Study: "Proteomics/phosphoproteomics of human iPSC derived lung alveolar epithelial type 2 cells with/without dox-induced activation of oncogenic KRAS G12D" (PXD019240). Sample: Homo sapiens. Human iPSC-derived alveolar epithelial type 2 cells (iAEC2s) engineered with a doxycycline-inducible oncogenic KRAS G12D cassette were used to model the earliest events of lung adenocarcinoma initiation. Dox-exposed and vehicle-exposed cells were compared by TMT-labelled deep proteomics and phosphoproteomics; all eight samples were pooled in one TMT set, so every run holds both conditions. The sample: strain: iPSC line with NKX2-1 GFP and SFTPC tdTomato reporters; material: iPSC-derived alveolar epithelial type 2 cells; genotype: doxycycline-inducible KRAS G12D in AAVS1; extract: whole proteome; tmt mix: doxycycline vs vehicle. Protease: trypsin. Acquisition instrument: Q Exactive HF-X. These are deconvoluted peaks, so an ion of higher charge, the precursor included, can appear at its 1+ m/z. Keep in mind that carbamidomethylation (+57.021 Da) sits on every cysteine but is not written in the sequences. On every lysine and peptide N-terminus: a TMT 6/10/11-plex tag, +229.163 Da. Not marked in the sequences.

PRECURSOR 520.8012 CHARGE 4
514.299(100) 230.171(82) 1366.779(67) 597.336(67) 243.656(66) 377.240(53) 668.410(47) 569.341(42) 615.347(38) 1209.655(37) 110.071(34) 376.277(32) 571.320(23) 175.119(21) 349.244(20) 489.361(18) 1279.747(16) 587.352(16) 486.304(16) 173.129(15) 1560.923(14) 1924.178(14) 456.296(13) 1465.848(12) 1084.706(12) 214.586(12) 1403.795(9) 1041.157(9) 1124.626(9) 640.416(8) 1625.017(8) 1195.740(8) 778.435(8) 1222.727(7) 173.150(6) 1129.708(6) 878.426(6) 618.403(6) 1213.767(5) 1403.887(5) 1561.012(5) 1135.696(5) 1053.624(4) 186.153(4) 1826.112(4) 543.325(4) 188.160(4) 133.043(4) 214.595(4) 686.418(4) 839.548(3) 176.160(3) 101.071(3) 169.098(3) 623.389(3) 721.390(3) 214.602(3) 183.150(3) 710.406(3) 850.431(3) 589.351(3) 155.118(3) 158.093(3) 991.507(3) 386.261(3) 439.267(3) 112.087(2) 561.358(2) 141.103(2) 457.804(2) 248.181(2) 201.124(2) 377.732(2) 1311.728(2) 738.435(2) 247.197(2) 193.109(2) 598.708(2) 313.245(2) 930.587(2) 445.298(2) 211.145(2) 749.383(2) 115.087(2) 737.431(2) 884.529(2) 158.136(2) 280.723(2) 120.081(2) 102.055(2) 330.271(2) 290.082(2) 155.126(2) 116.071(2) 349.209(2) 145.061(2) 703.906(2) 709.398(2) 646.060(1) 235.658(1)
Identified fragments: {"y1": 376.28, "y2": 489.36, "y3": 618.40, "y4": 778.44, "y5": 1135.70, "y6": 1222.73, "y7": 1279.75, "y8": 1366.78, "y9": 1465.85, "b1": 377.24, "b2": 514.30, "b3": 615.35, "b3-H2O": 597.34, "a1": 349.24, "a2": 486.30, "a3": 587.35, "internal SG": 145.06, "internal TV-CO": 173.13, "internal TV": 201.12, "internal CE": 290.08, "internal SK": 445.30, "internal SGSK": 589.35, "imm. E": 102.06, "imm. H": 110.07, "imm. F": 120.08, "imm. C(cam)": 133.04, "cleaved tag": 230.17}
Putative IDs:
- FHTVSGSKCEIK, almost certain
Modifications: only the fixed ones
Mass error: +0.1 ppm
Explained intensity: 55%
Bond coverage: 11 of 11
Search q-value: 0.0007
From protein: Heterogeneous nuclear ribonucleoprotein A/B (HNRNPAB, Q99729)
Species: Homo sapiens
Measured neutral mass: 2079.176 Da
Order taken from the database: none